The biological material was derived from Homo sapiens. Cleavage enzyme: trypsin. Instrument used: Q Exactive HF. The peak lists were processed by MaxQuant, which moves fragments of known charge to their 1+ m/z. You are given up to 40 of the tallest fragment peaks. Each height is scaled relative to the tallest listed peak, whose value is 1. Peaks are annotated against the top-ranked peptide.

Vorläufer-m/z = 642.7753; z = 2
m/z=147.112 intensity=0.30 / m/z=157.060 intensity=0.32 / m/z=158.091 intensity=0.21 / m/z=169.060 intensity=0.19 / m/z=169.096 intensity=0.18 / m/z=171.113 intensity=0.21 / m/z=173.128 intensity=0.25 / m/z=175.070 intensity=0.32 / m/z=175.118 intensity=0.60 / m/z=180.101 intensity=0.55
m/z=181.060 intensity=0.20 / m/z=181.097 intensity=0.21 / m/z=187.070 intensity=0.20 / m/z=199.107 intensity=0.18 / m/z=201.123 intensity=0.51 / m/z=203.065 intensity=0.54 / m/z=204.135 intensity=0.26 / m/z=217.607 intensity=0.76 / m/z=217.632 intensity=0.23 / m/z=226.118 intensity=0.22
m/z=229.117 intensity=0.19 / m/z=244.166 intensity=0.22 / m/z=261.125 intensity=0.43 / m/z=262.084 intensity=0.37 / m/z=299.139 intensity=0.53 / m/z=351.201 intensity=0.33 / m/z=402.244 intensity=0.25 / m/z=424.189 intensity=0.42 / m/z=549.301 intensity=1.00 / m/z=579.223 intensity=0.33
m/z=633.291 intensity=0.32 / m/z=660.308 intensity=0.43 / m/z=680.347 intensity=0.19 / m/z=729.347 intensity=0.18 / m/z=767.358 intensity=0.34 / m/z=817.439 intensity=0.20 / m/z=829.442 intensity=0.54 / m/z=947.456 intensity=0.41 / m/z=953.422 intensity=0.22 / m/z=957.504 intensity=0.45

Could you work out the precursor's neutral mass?
Applying (m/z − 1.00728) × 2 yields 1283.536 Da.

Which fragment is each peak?
147.112 = y1+, 175.070 = a2+, 203.065 = b2+, 204.135 = y2+, 351.201 = y3+, 549.301 = y5+, 680.347 = y6+, 953.422 = y9+

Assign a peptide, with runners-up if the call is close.
SDEGESMPTFGK 0.99

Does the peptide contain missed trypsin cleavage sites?
There are none.

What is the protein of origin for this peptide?
Cell surface hyaluronidase CEMIP2 (CEMIP2, Q9UHN6), residues 208 to 219.

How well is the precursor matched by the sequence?
The expected m/z is 642.7743, making the error +1.6 ppm.